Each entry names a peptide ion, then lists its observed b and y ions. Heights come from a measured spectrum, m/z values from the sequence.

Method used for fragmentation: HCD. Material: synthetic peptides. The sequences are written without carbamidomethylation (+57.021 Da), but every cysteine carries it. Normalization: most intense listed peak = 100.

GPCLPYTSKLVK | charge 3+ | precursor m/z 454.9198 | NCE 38
147.113;81% <y1>
155.081;56% <b2>
246.181;39% <y2>
315.112;100% <b3>
338.224;4% <y6(2+)>
359.265;32% <y3>
428.196;28% <b4>
468.282;37% <y8(2+)>
487.360;20% <y4>
525.249;15% <b5>
559.289;11% <b10(2+)>
574.392;40% <y5>
675.440;86% <y6>
688.312;2% <b6>
838.503;47% <y7>
935.556;49% <y8>

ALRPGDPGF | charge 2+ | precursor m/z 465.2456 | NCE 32
166.086;33% <y1>
185.128;2% <b2>
223.108;6% <y2>
305.669;2% <b6(2+)>
320.160;28% <y3>
341.230;17% <b3>
354.195;3% <b7(2+)>
382.706;4% <b8(2+)>
495.304;4% <b5>
589.262;4% <y6>
610.331;100% <b6>
707.383;3% <b7>
745.363;7% <y7>
764.405;39% <b8>

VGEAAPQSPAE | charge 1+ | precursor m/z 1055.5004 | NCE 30
219.098;4% <y2>
316.150;31% <y3>
403.182;36% <y4>
428.214;10% <b5>
628.294;100% <y6>
653.325;9% <b7>
699.331;11% <y7>
740.357;9% <b8>

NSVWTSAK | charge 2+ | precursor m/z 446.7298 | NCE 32
147.113;21% <y1>
202.082;24% <b2>
218.150;13% <y2>
301.151;12% <b3>
305.182;35% <y3>
406.230;42% <y4>
592.309;100% <y5>
691.377;36% <y6>
778.409;13% <y7>

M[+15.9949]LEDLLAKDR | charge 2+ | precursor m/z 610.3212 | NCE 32
175.119;30% <y1>
261.127;38% <b2>
290.146;12% <y2>
301.685;2% <y5(2+)>
358.227;4% <y6(2+)>
390.169;24% <b3>
415.740;5% <y7(2+)>
418.241;17% <y3>
480.261;13% <y8(2+)>
489.278;54% <y4>
505.196;23% <b4>
536.803;8% <y9(2+)>
602.362;53% <y5>
618.280;8% <b5>
715.446;40% <y6>
731.364;2% <b6>
802.401;1% <b7>
830.473;69% <y7>
959.516;100% <y8>
1045.523;3% <b9>
1072.600;17% <y9>

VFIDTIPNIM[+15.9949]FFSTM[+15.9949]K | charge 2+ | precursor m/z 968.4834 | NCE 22
247.144;9% <b2>
360.228;3% <b3>
475.255;3% <b4>
482.228;4% <y4>
576.303;22% <b5>
624.294;7% <y10(2+)>
689.387;28% <b6>
845.415;4% <y14(2+)>
918.949;3% <y15(2+)>
923.400;4% <y7>
1036.484;1% <y8>
1150.527;1% <y9>
1247.580;100% <y10>
1360.664;4% <y11>
1576.739;4% <y13>